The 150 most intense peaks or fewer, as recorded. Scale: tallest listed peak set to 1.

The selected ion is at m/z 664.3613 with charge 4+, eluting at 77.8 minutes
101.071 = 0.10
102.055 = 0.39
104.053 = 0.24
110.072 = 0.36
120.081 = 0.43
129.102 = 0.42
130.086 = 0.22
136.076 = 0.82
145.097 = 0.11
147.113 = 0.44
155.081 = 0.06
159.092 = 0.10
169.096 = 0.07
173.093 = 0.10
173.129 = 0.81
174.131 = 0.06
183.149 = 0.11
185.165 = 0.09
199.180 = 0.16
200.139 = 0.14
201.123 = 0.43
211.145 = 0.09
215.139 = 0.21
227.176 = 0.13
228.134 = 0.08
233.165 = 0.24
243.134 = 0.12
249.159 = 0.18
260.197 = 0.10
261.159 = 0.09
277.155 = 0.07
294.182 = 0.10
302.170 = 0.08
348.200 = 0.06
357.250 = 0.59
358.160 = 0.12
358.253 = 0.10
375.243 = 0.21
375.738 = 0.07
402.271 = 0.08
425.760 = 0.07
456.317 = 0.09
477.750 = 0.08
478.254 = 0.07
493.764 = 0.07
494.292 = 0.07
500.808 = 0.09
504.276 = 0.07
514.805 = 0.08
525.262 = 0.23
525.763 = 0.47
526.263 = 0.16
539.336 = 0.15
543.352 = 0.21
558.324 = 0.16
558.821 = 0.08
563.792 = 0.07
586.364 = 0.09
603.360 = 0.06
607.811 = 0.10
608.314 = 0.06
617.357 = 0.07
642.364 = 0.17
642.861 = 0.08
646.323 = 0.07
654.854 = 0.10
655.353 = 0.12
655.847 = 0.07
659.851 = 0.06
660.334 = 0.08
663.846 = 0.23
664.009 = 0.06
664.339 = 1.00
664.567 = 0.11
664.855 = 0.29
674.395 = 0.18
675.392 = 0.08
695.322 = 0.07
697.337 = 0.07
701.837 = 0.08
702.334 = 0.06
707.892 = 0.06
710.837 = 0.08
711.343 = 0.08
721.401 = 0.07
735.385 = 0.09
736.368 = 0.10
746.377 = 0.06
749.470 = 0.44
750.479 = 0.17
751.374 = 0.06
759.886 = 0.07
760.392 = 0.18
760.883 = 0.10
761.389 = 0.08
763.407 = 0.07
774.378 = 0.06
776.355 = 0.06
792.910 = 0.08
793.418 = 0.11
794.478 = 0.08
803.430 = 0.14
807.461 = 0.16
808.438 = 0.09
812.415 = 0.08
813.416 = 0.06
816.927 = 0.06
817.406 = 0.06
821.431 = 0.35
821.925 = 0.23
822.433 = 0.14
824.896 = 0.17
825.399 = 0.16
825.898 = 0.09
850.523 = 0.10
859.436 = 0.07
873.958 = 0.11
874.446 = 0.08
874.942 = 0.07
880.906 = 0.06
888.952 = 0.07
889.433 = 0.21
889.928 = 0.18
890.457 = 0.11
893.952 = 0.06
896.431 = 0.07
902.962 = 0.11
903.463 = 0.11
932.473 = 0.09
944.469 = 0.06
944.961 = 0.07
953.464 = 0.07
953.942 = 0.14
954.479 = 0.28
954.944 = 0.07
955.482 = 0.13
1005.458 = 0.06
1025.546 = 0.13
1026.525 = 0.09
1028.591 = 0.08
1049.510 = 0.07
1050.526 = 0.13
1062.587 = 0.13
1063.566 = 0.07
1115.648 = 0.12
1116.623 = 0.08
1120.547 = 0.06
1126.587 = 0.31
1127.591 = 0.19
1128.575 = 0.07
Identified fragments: {"147.113": "y1", "145.097": "y3 2+", "402.271": "y4", "539.336": "y5", "749.470": "y7", "375.243": "y7 2+", "850.523": "y8", "425.760": "y8 2+", "227.176": "b2", "794.478": "b8", "1028.591": "b10", "514.805": "b10 2+", "1115.648": "b11", "558.324": "b11 2+", "642.364": "b13 2+", "792.910": "b15 2+", "821.431": "b16 2+", "902.962": "b17 2+", "129.102": "y1-H2O", "130.086": "y1-NH3", "200.139": "y2-H2O", "201.123": "y2-NH3", "812.415": "b16-H2O 2+", "893.952": "b17-H2O 2+", "944.469": "b18-H2O 2+", "199.180": "a2", "659.851": "precursor-H2O 4+", "603.360": "internal-PLHIAA", "110.072": "H immonium", "136.076": "Y immonium", "159.092": "W immonium", "558.821": "b11 2+ iso1", "642.861": "b13 2+ iso1", "750.479": "y7 iso1", "793.418": "b15 2+ iso1", "903.463": "b17 2+ iso1"}
Peptide matches:
- LLLPRGGSPHSPAWN(deam)GYTPLHIAAK	90%
Formula: C123H188N34O32
Calculated monoisotopic mass: 2653.4129 Da
Precursor mass error: +1.2 ppm
Bonds covered: 13 of 24
From protein: Ankyrin-1 (Ank1, Q02357)
Measured neutral mass: 2653.416 Da
Residues the ladder does not order: L3-S8, P9-H10, P12-A13, W14-N15, P19-L20

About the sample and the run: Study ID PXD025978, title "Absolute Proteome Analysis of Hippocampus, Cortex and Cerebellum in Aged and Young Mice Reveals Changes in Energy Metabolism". organism=Mus musculus. The sample: strain: C57BL/10J; extract: SDS lysate, MED FASP LysC and trypsin digest. The protein sample was treated with trypsin for digestion. The instrument was Q Exactive HF, and the fragmentation method was HCD.